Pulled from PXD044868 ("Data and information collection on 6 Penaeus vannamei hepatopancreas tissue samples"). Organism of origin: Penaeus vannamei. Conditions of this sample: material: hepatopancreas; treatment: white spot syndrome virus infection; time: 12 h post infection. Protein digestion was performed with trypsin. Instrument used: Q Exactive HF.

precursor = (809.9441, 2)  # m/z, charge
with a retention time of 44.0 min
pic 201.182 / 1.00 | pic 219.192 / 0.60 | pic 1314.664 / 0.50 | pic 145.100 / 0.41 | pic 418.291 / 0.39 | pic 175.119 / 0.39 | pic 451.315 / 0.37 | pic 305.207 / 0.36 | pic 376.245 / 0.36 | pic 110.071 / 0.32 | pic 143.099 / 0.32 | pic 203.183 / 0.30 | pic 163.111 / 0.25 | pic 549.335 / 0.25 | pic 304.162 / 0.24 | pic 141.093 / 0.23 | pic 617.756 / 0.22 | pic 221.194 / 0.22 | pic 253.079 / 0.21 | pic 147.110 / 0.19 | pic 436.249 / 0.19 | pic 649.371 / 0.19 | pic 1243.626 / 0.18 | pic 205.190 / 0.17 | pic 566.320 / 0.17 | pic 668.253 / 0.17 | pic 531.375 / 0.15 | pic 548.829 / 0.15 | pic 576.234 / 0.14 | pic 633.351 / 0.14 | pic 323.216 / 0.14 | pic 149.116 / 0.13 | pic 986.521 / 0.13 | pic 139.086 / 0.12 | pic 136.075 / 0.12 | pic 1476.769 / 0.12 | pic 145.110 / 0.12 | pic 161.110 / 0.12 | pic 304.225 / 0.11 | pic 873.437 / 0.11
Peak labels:
y1 175.119
y2 304.162
y7 873.437
y8 986.521
y10 1243.626
b1 376.245
b3 633.351
ID: (itraq8)-AQEIQQALEER
Confidence: strong
Modifications: an iTRAQ 8-plex tag on the N-terminus
Elemental formula: C61[13C]7H115N20[15N]O24
Backbone bonds with an ion: 5 of 10
Protein: Methionine synthase (C7M84_010325, A0A3R7M422)
Position in protein: 5-15
Protein's organism: Penaeus vannamei